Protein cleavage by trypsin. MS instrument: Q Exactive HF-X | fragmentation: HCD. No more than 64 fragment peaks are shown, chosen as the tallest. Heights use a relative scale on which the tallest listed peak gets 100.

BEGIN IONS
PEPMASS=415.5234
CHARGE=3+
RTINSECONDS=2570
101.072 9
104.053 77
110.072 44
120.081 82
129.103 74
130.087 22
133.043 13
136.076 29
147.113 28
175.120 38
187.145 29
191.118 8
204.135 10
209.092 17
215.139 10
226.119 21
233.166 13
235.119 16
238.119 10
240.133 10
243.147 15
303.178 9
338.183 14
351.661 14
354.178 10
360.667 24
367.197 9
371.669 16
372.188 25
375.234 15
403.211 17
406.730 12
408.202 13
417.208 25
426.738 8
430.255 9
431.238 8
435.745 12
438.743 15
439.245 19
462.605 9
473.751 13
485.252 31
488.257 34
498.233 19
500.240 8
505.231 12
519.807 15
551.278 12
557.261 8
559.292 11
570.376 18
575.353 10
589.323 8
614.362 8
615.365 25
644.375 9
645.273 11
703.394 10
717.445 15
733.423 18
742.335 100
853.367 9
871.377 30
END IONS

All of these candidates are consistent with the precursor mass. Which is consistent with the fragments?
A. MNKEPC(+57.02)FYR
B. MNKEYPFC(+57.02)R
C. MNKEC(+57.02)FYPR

It is A, MNKEPC(+57.02)FYR.

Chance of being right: 99%
Ion assignments: y1 at 175.120 | y2 at 338.183 | y3 at 485.252 | y5 at 742.335 | y5(2+) at 371.669 | y6 at 871.377 | y7(2+) at 500.240 | y8(2+) at 557.261 | y6-H2O at 853.367 | internal-NKE-H2O at 354.178 | internal-NKE at 372.188 | M immonium at 104.053 | F immonium at 120.081 | C(cam) immonium at 133.043 | Y immonium at 136.076